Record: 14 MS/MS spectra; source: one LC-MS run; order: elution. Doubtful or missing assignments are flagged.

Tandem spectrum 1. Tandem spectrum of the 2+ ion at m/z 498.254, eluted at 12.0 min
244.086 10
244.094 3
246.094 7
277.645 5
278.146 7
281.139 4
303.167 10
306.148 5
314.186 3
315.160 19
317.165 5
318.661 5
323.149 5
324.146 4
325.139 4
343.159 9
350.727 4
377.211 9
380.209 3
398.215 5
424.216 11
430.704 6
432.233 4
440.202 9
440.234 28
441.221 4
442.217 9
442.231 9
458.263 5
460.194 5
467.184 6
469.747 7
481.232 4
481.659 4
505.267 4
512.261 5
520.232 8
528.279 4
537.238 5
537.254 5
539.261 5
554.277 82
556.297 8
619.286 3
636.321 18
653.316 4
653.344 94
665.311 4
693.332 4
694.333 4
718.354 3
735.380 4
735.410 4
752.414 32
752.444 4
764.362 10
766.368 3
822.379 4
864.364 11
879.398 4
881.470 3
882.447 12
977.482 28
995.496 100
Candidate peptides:
1. GGEVVNHAGR | near certain, 99%
Bond coverage: 8 of 9
Residues whose order the peaks leave open: G9-R10
Explained peaks:
244.094 → b3
277.645 → y5++
318.661 → y6-NH3++
343.159 → b4
424.216 → b5-H2O
432.233 → y8-H2O++
440.234 → y4
442.231 → b5
469.747 → y9++
537.254 → y5-NH3
554.277 → y5
636.321 → y6-NH3
653.344 → y6
693.332 → b7
735.380 → y7-NH3
752.414 → y7
764.362 → b8
881.470 → y8
995.496 → precursor

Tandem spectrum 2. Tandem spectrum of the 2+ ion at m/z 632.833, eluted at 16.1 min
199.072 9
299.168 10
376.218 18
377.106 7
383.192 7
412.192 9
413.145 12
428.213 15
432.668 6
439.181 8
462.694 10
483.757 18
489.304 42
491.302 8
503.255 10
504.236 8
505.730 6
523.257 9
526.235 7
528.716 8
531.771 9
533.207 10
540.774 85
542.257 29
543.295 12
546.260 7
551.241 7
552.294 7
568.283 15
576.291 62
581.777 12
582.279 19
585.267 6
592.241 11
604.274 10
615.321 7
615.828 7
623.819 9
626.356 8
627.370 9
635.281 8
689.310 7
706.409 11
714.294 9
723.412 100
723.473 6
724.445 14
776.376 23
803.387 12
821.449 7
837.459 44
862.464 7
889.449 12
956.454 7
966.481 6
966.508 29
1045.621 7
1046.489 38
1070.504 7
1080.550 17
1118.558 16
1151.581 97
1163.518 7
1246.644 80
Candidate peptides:
1. LANENPHLTQK | near certain, 99%
Bond coverage: 9 of 10
Residues whose order the peaks leave open: T9-Q10
Explained peaks:
299.168 → b3
376.218 → y3
428.213 → b4
483.757 → y8++
489.304 → y4
531.771 → y9-H2O++
540.774 → y9++
542.257 → b5
576.291 → y10++
623.819 → precursor-H2O++
626.356 → y5
723.412 → y6
776.376 → b7
837.459 → y7
889.449 → b8
966.508 → y8
1080.550 → y9
1118.558 → b10
1151.581 → y10

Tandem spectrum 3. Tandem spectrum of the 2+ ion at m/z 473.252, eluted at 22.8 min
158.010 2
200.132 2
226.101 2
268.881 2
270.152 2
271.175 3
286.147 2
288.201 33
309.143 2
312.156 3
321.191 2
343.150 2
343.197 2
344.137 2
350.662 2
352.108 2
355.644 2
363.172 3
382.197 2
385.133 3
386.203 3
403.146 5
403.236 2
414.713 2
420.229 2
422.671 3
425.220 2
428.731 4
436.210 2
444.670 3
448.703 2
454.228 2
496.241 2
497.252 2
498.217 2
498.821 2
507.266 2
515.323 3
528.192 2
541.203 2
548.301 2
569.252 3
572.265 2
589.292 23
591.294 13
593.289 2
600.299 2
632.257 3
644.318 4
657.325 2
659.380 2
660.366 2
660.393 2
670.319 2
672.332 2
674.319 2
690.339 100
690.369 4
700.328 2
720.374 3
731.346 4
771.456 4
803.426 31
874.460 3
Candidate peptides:
1. AALTDADIR | near certain, 99%
Bond coverage: 5 of 8
Residues whose order the peaks leave open: D5-D7, I8-R9
Explained peaks:
271.175 → y2-NH3
286.147 → y5-H2O++
288.201 → y2
386.203 → y3-NH3
403.146 → internal-TDAD
428.731 → y8-H2O++
454.228 → b5-H2O
572.265 → y5-NH3
589.292 → y5
672.332 → y6-H2O
690.339 → y6
803.426 → y7
874.460 → y8

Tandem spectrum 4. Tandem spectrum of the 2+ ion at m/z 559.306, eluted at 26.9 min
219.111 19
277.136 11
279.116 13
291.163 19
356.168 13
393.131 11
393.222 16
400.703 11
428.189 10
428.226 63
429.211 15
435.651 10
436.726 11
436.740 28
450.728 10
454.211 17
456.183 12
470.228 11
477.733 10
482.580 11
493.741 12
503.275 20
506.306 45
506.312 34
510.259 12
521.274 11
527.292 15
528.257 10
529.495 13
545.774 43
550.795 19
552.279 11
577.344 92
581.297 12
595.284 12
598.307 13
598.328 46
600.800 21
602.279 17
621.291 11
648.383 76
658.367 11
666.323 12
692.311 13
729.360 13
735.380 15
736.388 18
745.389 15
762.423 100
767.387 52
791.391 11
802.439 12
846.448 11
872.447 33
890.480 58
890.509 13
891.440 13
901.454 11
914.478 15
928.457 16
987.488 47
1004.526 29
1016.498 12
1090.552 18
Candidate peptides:
1. INQNAALFAR | near certain, 99%
Bond coverage: 7 of 9
Residues whose order the peaks leave open: F8-R10
Explained peaks:
393.222 → y3
428.189 → internal-NQNA
470.228 → b4
506.306 → y4
550.795 → precursor-NH3++
577.344 → y5
595.284 → b6-NH3
648.383 → y6
745.389 → y7-NH3
762.423 → y7
890.480 → y8
987.488 → y9-NH3
1004.526 → y9

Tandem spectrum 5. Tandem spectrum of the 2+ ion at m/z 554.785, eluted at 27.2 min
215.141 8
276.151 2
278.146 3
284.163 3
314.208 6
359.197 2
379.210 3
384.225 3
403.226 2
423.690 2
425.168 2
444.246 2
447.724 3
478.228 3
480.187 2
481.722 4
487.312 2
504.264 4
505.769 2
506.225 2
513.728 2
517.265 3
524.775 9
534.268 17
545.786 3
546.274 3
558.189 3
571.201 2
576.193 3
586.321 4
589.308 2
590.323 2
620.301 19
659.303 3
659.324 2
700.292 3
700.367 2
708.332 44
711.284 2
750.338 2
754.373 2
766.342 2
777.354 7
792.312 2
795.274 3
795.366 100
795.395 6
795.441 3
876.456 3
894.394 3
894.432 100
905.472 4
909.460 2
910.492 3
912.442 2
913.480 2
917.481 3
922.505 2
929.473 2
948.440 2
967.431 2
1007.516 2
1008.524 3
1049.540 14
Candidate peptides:
1. TLVSSSMIDR | near certain, 99%
Bond coverage: 6 of 9
Residues whose order the peaks leave open: I8-R10
Explained peaks:
215.141 → b2
314.208 → b3
403.226 → y3
447.724 → y8++
504.264 → y9++
534.268 → y4
545.786 → precursor-H2O++
546.274 → precursor-NH3++
708.332 → y6
777.354 → y7-H2O
795.366 → y7
894.432 → y8
1007.516 → y9
1008.524 → y9 isotope

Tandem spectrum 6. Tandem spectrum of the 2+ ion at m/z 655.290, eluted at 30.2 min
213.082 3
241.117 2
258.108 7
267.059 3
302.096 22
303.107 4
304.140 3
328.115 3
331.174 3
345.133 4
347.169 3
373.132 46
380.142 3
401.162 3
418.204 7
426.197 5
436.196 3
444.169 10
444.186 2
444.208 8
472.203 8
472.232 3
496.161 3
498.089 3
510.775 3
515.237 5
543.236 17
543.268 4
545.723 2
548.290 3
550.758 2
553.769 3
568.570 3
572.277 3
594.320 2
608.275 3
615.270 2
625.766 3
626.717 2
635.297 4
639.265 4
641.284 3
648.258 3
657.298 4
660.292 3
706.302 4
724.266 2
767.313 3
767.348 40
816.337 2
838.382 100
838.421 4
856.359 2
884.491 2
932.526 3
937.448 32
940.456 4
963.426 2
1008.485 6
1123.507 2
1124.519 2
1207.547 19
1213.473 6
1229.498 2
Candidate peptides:
1. DADAVAYWDAGR | near certain, 99%
Bond coverage: 7 of 11
Residues whose order the peaks leave open: D1-A2, D9-R12
Explained peaks:
258.108 → internal-ADA
302.096 → b3
373.132 → b4
418.204 → y4
444.208 → a5
472.203 → b5
543.236 → b6
706.302 → b7
767.348 → y6
838.382 → y7
937.448 → y8
1008.485 → y9
1123.507 → y10
1124.519 → y10 isotope

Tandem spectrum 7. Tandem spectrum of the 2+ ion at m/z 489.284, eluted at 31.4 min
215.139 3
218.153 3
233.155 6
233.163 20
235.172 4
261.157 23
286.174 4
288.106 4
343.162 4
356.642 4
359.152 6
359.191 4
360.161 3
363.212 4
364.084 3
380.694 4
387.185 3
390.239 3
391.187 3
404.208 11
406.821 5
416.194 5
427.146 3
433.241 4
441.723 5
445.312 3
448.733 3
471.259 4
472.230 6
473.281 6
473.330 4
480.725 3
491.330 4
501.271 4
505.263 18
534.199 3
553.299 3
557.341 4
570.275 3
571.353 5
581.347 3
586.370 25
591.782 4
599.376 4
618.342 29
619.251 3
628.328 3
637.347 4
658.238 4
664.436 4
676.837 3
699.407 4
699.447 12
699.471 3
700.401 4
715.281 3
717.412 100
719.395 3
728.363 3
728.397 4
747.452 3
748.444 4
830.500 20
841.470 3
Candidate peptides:
1. FIVLTGEAK | near certain, 99%
Bond coverage: 6 of 8
Residues whose order the peaks leave open: G6-E7, A8-K9
Explained peaks:
215.139 → internal-LT
218.153 → y2
233.163 → a2
261.157 → b2
387.185 → y4-NH3
404.208 → y4
505.263 → y5
618.342 → y6
699.407 → y7-H2O
700.401 → y7-NH3
717.412 → y7
830.500 → y8

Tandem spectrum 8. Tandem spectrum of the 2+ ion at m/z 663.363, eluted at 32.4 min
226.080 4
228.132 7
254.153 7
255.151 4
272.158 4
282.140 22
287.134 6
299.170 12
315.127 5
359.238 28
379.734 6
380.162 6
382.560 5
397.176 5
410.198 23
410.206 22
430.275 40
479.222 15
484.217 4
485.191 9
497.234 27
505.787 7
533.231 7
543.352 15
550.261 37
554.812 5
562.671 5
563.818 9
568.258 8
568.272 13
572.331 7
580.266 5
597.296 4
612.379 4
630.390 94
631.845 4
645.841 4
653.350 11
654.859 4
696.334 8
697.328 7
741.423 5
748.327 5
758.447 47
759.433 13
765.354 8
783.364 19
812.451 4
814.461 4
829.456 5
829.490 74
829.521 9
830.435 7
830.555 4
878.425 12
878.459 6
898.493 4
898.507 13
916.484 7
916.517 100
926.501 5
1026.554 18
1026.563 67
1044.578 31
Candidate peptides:
1. [Gln->pyro-Glu]-QAVQSAQSLALAR | near certain, 99%
Bond coverage: 9 of 12
Residues whose order the peaks leave open: Q1-A2, L11-R13
Explained peaks:
228.132 → internal-VQ
254.153 → a3
272.158 → internal-SLA
282.140 → b3
287.134 → internal-QSA
299.170 → internal-AVQ
359.238 → y3
379.734 → y7++
410.206 → b4
430.275 → y4
479.222 → b5-H2O
497.234 → b5
543.352 → y5
550.261 → b6-H2O
563.818 → y11-NH3++
568.272 → b6
572.331 → y11++
612.379 → y6-H2O
630.390 → y6
654.859 → precursor-NH3++
696.334 → b7
741.423 → y7-NH3
758.447 → y7
765.354 → b8-H2O
783.364 → b8
812.451 → y8-NH3
829.490 → y8
878.425 → b9-H2O
898.507 → y9-H2O
916.517 → y9
1026.563 → y10-H2O
1044.578 → y10

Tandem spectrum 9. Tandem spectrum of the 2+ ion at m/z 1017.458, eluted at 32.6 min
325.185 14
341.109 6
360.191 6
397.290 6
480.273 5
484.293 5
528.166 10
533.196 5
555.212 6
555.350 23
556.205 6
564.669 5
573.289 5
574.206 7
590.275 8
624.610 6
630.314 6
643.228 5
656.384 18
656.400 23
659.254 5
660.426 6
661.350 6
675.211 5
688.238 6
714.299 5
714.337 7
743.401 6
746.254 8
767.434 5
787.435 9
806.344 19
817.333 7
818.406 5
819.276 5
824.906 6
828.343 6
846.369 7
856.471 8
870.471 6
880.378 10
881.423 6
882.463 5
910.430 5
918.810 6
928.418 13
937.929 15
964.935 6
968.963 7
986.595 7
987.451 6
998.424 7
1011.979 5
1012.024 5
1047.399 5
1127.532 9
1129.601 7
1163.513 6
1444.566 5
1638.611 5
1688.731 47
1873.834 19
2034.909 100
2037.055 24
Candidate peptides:
1. LALVSATEANSAEDADDEAAA | toss-up, 60%
Explained peaks:
555.350 → b6
656.400 → b7
767.434 → b8-H2O
856.471 → b9
1873.834 → b19

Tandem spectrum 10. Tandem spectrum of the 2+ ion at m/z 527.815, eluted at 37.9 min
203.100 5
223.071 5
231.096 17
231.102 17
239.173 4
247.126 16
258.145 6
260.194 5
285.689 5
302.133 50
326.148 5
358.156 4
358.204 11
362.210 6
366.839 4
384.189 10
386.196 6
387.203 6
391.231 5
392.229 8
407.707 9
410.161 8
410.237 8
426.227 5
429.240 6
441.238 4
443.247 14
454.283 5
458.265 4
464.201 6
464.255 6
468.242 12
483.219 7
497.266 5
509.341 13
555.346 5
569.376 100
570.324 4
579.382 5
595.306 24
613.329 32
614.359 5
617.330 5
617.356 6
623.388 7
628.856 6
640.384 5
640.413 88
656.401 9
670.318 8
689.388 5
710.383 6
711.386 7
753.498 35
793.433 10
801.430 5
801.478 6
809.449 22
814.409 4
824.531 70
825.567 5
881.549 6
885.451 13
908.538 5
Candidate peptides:
1. TEALAPLLAR | very likely, 90%
Bond coverage: 4 of 9
Residues whose order the peaks leave open: T1-E2, P6-R10
Explained peaks:
203.100 → a2
231.096 → b2
302.133 → b3
468.242 → b5-H2O
569.376 → y5
623.388 → y6-NH3
640.413 → y6
753.498 → y7
824.531 → y8

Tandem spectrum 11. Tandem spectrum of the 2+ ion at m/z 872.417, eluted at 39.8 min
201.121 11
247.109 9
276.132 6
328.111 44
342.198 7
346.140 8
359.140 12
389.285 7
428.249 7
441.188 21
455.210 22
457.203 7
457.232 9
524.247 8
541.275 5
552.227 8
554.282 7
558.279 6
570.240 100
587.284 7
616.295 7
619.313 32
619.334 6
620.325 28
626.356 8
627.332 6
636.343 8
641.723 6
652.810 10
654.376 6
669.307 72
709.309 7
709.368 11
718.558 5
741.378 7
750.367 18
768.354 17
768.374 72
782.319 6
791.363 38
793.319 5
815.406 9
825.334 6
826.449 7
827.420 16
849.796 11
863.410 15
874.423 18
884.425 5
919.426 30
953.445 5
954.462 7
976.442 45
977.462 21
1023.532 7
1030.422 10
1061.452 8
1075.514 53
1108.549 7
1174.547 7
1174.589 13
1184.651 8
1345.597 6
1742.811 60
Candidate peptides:
1. DPDIEVVGGAGDPFEAR | very likely, 90%
Bond coverage: 7 of 16
Residues whose order the peaks leave open: D1-D3, I4-E5, G9-A10, G11-D12, P13-R17
Explained peaks:
328.111 → b3
455.210 → internal-PDIE
552.227 → b5-H2O
554.282 → internal-PDIEV
570.240 → b5
619.313 → y5
669.307 → b6
750.367 → b7-H2O
768.374 → b7
791.363 → y7
863.410 → precursor-H2O++
919.426 → y9
953.445 → b10
976.442 → y10
1075.514 → y11
1174.589 → y12

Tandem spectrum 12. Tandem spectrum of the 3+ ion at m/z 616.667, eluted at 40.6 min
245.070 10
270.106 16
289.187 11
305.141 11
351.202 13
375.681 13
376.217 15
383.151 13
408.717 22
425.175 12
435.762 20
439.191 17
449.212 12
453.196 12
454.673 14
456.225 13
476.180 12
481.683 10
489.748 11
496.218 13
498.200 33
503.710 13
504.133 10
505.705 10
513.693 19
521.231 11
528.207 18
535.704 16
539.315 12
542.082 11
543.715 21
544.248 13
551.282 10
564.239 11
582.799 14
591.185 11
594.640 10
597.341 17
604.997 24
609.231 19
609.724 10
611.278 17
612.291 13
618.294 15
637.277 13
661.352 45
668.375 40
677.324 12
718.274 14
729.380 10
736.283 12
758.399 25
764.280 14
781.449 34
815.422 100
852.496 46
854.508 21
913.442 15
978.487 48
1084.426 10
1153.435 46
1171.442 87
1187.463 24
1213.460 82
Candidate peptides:
1. LFTGPVAIAYGPDAVSAAK | very likely, 90%
Bond coverage: 6 of 18
Residues whose order the peaks leave open: L1-A9, D13-V15, A17-K19
Explained peaks:
270.106 → internal-GPD
289.187 → y3
376.217 → y4
489.748 → y10++
597.341 → b6-H2O
661.352 → y7
668.375 → b7-H2O
758.399 → y8
781.449 → b8-H2O
815.422 → y9
852.496 → b9-H2O
978.487 → y10

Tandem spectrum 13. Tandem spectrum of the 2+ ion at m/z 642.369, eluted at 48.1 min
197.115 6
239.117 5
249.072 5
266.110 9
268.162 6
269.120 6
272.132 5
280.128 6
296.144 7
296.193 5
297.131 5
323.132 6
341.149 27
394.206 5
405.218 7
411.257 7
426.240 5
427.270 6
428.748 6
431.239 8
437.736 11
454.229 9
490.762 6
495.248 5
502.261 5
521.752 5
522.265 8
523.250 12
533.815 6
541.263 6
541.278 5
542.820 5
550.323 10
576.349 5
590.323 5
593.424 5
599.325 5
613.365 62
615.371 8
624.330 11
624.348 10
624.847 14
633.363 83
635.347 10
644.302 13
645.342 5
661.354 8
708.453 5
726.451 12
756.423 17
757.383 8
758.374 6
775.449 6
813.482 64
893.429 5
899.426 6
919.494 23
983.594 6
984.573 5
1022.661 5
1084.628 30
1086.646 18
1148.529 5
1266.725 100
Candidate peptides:
1. QATGLSLPLLRD | very likely, 90%
Bond coverage: 5 of 11
Residues whose order the peaks leave open: Q1-A2, G4-L5, P8-D12
Explained peaks:
272.132 → y2-H2O
341.149 → b4-NH3
411.257 → internal-LSLP
454.229 → b5-NH3
533.815 → y10-H2O++
541.263 → b6-NH3
542.820 → y10++
613.365 → y5
633.363 → precursor-H2O++
726.451 → y6
813.482 → y7
983.594 → y9
1084.628 → y10

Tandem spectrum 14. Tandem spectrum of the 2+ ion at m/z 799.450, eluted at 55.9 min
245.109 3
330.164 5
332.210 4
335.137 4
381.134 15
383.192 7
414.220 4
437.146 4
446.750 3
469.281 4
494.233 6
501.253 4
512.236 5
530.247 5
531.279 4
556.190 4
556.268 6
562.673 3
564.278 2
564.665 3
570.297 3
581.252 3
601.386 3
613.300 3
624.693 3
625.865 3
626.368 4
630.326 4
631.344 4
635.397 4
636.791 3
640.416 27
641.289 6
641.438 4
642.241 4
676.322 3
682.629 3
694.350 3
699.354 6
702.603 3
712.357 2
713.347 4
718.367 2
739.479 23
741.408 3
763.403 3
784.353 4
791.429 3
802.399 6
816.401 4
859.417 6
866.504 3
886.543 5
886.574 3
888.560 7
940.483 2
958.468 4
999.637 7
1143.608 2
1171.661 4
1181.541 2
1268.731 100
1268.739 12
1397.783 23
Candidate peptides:
1. TVEPGDLFVPLVGVR | near certain, 99%
Bond coverage: 7 of 14
Residues whose order the peaks leave open: T1-V2, G5-D6, P10-R15
Explained peaks:
330.164 → b3
383.192 → internal-VEPG
581.252 → b6-H2O
625.865 → y12-H2O++
626.368 → y12-NH3++
640.416 → y6
694.350 → b7-H2O
712.357 → b7
739.479 → y7
859.417 → b8
886.543 → y8
940.483 → b9-H2O
999.637 → y9
1171.661 → y11
1268.739 → y12
1397.783 → y13

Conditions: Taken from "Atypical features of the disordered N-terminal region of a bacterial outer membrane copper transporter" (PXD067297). The biological material was derived from Caulobacter vibrioides NA1000. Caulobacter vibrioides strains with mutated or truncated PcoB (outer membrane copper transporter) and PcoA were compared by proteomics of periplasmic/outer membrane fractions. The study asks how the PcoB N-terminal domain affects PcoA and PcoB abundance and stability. Enzyme used for proteolysis: trypsin. Instrument = timsTOF Pro.